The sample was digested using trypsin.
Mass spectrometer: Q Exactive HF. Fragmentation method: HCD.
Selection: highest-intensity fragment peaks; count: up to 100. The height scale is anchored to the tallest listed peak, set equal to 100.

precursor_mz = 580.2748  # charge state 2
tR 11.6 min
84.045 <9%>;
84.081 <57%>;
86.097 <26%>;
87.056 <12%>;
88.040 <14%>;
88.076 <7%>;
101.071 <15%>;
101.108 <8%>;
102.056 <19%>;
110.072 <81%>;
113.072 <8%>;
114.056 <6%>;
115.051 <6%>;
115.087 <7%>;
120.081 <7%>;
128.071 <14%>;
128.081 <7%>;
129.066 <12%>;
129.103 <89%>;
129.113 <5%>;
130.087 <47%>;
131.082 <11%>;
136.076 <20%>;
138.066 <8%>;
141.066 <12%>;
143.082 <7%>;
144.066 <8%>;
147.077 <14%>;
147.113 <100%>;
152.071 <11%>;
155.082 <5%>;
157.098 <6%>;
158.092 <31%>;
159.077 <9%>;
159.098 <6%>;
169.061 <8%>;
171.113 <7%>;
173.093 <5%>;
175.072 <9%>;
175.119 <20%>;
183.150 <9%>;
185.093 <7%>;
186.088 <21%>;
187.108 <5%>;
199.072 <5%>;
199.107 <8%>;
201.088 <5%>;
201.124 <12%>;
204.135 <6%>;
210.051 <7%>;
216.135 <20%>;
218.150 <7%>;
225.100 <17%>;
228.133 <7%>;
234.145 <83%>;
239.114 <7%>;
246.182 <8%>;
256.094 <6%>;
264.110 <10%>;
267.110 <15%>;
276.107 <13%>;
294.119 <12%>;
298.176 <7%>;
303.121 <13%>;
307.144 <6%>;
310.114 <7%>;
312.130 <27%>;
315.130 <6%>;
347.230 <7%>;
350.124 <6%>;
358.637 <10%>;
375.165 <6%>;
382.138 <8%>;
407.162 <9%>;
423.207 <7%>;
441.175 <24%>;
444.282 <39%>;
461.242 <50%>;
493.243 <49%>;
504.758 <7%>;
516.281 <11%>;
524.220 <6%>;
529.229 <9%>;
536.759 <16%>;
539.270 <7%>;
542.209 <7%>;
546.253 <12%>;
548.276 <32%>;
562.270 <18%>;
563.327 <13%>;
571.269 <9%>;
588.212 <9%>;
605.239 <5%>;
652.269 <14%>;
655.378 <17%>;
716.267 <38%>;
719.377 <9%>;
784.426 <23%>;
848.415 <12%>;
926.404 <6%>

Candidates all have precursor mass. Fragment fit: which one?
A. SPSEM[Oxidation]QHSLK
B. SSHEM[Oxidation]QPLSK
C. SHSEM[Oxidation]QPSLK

Option B: SSHEM[Oxidation]QPLSK. Matched fragment ions of the b and y series: 5 for A, 16 for B and 13 for C.

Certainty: 99%
Fragment ions: 84.045 Imm-E-H2O; 84.081 Imm-K-NH3; 86.097 Imm-L/I; 101.071 Imm-Q; 101.108 Imm-K; 102.056 Imm-E; 110.072 Imm-H; 129.103 y1-H2O; 130.087 y1-NH3; 147.077 a2; 147.113 y1; 175.072 b2; 201.124 internal-LS; 216.135 y2-H2O; 225.100 internal-SH; 234.145 y2; 239.114 internal-HE-CO; 267.110 internal-HE; 294.119 b3-H2O; 298.176 internal-PLS; 312.130 b3; 347.230 y3; 350.124 b6-NH3++; 358.637 b6++; 407.162 b7++; 441.175 b4; 444.282 y4; 461.242 y8-CH4SO++; 493.243 y8++; 504.758 y9-CH4SO++; 536.759 y9++; 548.276 prec-CH4SO++; 571.269 prec-H2O++; 588.212 b5; 652.269 b6-CH4SO; 655.378 y6-CH4SO; 716.267 b6; 719.377 y6; 784.426 y7-CH4SO; 848.415 y7; 926.404 b8